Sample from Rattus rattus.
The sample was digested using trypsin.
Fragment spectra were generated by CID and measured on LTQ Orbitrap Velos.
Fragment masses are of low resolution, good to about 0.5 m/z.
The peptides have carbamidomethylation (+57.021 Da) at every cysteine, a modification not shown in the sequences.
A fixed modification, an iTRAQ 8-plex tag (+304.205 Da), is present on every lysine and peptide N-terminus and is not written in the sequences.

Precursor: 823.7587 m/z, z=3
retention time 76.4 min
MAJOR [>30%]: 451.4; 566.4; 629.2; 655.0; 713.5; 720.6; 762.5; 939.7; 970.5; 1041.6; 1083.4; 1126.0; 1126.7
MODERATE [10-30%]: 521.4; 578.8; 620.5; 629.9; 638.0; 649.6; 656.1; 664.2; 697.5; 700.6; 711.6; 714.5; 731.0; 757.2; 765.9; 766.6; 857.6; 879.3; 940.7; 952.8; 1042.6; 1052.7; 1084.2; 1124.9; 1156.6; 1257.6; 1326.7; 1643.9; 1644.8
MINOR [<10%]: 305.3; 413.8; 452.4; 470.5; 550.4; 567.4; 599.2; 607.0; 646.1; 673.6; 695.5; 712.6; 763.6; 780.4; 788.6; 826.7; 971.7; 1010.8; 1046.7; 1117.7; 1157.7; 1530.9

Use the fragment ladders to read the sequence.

A neutral mass of 2468.254 Da follows from the precursor at m/z 823.7587 with charge 3+.

In the y series, reading runs from the C-terminus and begins at water plus a proton (19.018):
y1 451.4: +432.4 = K(+304.21)
y2 566.4: +115.0 = D
y3 713.5: +147.1 = a mass that would fit F, or M(+15.99)
y5 939.7: +226.2 = a gap that fits E + P, or L/I + L/I (order open)
y6 1052.7: +113.0 = L/I
MH+ exceeds the last y ion by 1416.6, corresponding to residues not identified by this step

b series, read from the N-terminus, starting from a proton (1.007):
b(n) 550.4: +549.4 = a gap that fits M + N, after taking off the terminal +304.21 (order open)
b(n) 697.5: +147.1 = F
b(n) 857.6: +160.1 = C(+57.02)
b(n) 970.5: +112.9 = L/I
b(n) 1041.6: +71.1 = A
b(n) 1156.6: +115.0 = D
b(n) 1257.6: +101.0 = T
b(n) 1530.9: +273.3 = a gap that fits C(+57.02) + L/I, or S + W (order open)
b(n) 1643.9: +113.0 = L/I

Given the precursor mass, the b ion at 1257.6 and the y ion at 1052.7 break bonds that are 160.0 apart: C(+57.02)
Given the precursor mass, the b ion at 1643.9 and the y ion at 713.5 break bonds that are 112.9 apart: L/I

So far the sequence reads [549.4 Da]FCLADTCLLL[147.1 Da]DK, with masses in place of the unread parts. Leu and Ile weigh the same, so both are written L.

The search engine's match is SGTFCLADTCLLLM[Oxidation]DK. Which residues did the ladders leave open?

[iTRAQ8plex]-SGT accounts for the 549.4 gap (calc. 549.307).
M[Oxidation] accounts for the 147.1 gap (calc. 147.035).
Whole peptide: calculated 2468.257 Da, measured 2468.254.

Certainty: very high
Labelled peaks: 713.5 -> y3, 566.4 -> y2, 451.4 -> y1, 629.2 -> b9 2+, 939.7 -> y5, 970.5 -> b6, 1041.6 -> b7, 879.3 -> b13 2+, 714.5 -> y3 13C, 700.6 -> b10-H2O 2+, 765.9 -> b11 2+, 952.8 -> b14 2+, 620.5 -> b9-H2O 2+, 1042.6 -> b7 13C, 940.7 -> y5 13C, 1156.6 -> b8, 857.6 -> b5, 1052.7 -> y6, 521.4 -> b7 2+, 578.8 -> b8 2+, 1257.6 -> b9, 1644.8 -> b12 13C, 697.5 -> b4, 1643.9 -> b12, 971.7 -> b6 13C, 1530.9 -> b11, 695.5 -> y3-H2O, 452.4 -> y1 13C, 413.8 -> y4 2+, 607.0 -> y7 2+, 567.4 -> y2 13C, 550.4 -> b3, 1010.8 -> y14 2+, 470.5 -> y5 2+, 1157.7 -> b8 13C